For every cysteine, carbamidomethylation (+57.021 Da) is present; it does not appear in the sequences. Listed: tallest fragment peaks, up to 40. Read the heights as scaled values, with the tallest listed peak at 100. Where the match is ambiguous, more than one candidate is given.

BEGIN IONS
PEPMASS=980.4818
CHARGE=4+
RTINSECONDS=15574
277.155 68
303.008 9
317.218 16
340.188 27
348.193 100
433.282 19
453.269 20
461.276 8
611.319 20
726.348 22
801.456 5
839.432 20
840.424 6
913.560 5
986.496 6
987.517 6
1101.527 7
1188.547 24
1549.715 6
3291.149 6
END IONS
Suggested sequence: IYAIPIEIMQGTGEELFDHIVSCISDFLDYMGIK isolated at M+1
Match confidence: tentative
Next best: IYAIPIEIMQ[+0.9840]GTGEELFDHIVSCISDFLDYMGIK [speculative]
The 1 Da shift has two readings: isotope or deamidation.
Protein: Hexokinase-1 (HK1, P19367); Neutral mass: 3917.898 Da (M+1 peak)
Explained peaks, assuming the first: 317.218 = y3, 611.319 = y5, 726.348 = y6, 839.432 = y7, 986.496 = y8, 1101.527 = y9, 1188.547 = y10, 277.155 = b2, 348.193 = b3, 461.276 = b4, 433.282 = a4, 340.188 = PIE internal, 453.269 = IPIE internal

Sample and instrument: The sample analysed here came from Homo sapiens. Conditions of this sample: material: cell line; strain: CAOV3. Digestion protease: trypsin. The peptide ions were fragmented by HCD.